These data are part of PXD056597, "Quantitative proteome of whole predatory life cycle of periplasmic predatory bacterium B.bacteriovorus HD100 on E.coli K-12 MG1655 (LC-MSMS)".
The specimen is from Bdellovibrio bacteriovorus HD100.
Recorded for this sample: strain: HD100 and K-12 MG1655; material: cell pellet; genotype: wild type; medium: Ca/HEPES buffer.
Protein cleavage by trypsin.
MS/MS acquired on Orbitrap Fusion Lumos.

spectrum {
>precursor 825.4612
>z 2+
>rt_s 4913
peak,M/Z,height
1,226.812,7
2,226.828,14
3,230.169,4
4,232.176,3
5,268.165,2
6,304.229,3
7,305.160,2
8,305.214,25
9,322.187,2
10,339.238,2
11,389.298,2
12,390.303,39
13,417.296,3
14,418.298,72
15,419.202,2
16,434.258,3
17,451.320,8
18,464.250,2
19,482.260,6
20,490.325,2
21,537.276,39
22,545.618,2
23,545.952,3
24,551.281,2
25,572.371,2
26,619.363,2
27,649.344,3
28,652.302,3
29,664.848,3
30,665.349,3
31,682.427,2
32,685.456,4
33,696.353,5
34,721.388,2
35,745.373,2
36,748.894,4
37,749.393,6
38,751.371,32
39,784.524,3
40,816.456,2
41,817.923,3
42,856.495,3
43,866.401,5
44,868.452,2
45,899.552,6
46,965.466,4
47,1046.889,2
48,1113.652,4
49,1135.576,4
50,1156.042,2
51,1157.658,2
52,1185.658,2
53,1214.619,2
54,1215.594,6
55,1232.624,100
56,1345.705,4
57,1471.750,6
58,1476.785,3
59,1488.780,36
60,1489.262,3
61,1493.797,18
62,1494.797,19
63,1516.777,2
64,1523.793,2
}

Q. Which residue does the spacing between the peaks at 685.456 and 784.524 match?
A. The step is 99.068; valine (V) has residue mass 99.068 and matches it.

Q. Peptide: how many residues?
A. Residue count: 12.

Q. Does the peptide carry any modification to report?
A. Yes, the peptide bears a TMTpro tag on the N-terminus.

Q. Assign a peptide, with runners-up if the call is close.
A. (tmtpro)-IPGLVDVDTNFR
Match confidence: very strong

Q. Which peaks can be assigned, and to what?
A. int. PGL = 268.17; y2-NH3 = 305.16; intact tag = 305.21; y2 = 322.19; a1 = 390.30; b1 = 418.30; y3-NH3 = 419.20; int. PGLVD = 482.26; y4 = 537.28; b3 = 572.37; y5 = 652.30; b4 = 685.46; y6 = 751.37; b5 = 784.52; precursor-H2O²⁺ = 816.46; y7 = 866.40; b6 = 899.55; y8 = 965.47; b8 = 1113.65; y10 = 1135.58; y11-H2O = 1214.62; y11-NH3 = 1215.59; y11 = 1232.62